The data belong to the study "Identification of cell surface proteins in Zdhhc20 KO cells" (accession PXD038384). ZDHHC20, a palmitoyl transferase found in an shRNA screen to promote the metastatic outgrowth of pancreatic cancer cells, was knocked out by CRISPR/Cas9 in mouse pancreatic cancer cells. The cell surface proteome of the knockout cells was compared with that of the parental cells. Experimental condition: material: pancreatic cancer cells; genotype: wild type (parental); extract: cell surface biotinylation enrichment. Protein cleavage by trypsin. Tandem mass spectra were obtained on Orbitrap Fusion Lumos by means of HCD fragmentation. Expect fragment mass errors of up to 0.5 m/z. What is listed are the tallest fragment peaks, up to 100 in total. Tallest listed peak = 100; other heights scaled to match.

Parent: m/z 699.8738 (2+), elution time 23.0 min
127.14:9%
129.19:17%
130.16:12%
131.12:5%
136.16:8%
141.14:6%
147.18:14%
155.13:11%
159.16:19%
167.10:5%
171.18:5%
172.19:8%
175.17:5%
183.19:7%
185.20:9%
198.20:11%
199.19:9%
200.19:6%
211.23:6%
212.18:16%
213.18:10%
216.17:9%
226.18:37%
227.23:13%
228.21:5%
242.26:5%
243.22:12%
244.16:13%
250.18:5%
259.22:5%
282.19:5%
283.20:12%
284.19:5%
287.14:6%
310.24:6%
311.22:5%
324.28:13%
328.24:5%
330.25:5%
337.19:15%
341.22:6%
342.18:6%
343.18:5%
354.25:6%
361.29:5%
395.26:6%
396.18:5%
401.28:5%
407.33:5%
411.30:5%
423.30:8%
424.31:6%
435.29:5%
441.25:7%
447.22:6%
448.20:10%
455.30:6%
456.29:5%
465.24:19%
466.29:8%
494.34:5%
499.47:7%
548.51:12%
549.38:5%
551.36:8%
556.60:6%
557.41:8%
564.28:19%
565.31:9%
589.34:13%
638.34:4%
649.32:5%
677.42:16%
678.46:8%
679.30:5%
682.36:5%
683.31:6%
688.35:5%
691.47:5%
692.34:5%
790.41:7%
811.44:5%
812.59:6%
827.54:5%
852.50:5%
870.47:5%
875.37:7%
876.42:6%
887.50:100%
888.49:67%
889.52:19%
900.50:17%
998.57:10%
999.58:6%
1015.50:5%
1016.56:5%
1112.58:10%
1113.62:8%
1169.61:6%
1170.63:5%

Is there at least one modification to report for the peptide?
The answer is no.

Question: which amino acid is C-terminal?
Lysine, symbol K.

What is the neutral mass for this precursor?
From (m/z − 1.00728) × 2 we get 1397.733 Da.

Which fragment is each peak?
129.19 y1-H2O, 141.14 b2-H2O, 147.18 y1, 159.16 b2, 212.18 b3-H2O, 250.18 y2, 259.22 a4, 287.14 b4, 337.19 y3, 447.22 y4-H2O, 448.20 y4-NH3, 465.24 y4, 466.29 y4 isotope, 494.34 b6-H2O, 564.28 y5, 565.31 y5 isotope, 677.42 y6, 678.46 y6 isotope, 790.41 y7, 870.47 y8-NH3, 887.50 y8, 888.49 y8 isotope, 998.57 y9-NH3, 999.58 y9-NH3 isotope, 1015.50 y9, 1112.58 y10, 1113.62 y10 isotope, 1169.61 y11, 1170.63 y11 isotope

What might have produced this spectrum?
ASAGPQPLLVQSCK (0.99)

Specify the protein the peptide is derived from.
Talin-1 (Tln1, P26039), residues 944 to 957.